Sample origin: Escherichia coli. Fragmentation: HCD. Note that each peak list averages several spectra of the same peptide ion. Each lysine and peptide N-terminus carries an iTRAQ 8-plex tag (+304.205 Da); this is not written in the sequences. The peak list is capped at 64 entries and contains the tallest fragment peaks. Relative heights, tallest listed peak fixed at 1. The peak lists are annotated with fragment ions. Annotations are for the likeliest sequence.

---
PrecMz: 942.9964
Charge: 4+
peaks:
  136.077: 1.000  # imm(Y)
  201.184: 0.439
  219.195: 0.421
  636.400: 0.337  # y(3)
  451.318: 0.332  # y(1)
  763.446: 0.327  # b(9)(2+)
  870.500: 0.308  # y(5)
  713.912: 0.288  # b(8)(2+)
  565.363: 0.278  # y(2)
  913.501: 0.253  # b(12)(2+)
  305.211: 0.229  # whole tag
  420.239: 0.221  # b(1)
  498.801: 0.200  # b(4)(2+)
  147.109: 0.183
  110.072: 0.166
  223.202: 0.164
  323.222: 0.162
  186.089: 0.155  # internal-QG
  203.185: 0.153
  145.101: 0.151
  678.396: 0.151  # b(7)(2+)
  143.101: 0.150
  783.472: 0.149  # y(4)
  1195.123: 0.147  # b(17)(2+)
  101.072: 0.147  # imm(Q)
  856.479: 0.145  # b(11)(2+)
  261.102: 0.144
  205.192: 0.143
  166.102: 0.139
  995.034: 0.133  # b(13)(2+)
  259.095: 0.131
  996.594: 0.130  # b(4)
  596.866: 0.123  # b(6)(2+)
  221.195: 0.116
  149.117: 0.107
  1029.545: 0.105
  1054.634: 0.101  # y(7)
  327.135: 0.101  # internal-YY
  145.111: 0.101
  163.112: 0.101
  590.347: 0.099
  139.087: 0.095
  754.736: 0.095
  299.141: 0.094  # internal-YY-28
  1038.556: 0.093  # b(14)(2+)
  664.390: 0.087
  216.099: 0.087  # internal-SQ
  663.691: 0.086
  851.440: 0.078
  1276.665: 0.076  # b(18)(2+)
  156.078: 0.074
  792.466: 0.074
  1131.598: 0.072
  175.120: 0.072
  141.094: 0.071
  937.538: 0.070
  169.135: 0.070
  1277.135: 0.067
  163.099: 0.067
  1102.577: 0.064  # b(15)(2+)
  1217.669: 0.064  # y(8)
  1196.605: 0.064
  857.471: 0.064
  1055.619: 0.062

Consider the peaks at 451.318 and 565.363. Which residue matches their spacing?
The separation is 114.045, consistent with asparagine (N) at residue mass 114.043.

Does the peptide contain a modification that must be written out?
Negative.

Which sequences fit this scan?
DSGKPVYAVGENYSQGQYYLASFANK, very high, 99%

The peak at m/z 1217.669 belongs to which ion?
m/z 1217.669 is labelled y(8), which refers to the last 8 residues (YLASFANK), charge 1+.

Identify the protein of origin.
Protease 4 (sppA, P08395), residues 143 to 168.